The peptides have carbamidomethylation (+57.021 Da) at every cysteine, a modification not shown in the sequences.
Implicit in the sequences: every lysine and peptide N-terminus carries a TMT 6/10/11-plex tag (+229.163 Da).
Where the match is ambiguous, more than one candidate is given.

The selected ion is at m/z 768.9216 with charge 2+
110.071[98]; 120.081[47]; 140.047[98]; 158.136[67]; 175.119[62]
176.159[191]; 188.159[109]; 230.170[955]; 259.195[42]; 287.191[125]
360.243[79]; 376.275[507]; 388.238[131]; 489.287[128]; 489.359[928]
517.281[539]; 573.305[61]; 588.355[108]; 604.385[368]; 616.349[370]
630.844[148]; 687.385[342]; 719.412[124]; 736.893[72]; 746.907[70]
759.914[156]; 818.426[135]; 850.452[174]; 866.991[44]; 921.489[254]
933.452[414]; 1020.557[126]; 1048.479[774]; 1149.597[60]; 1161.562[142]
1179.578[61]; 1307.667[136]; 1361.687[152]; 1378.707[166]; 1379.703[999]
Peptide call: GTEVAMDDIK (almost certain, 99%)
Mods: only the fixed ones | Molecular formula: C60[13C]8H115N13[15N]2O22S | Precursor error: +1.0 ppm | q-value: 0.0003 | Precursor neutral mass: 1535.829 Da
Annotation: 230.170 [intact tag], 489.359 [y2], 1048.479 [b8], 517.281 [b3], 376.275 [y1], 933.452 [b7], 616.349 [b4], 604.385 [y3], 687.385 [b5], 921.489 [y6], 850.452 [y5], 759.914 [parent-H2O^2], 1161.562 [b9], 818.426 [b6], 388.238 [b2], 489.287 [a3], 1020.557 [y7], 287.191 [b1], 719.412 [y4], 588.355 [a4], 360.243 [a2], 1149.597 [y8], 259.195 [a1]

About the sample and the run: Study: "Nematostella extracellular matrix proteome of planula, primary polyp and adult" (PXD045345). The biological material was derived from Nematostella vectensis. Experimental condition: material: decellularized mesoglea (extracellular matrix). Digestion of the proteins employed trypsin. Instrument of acquisition: Q Exactive.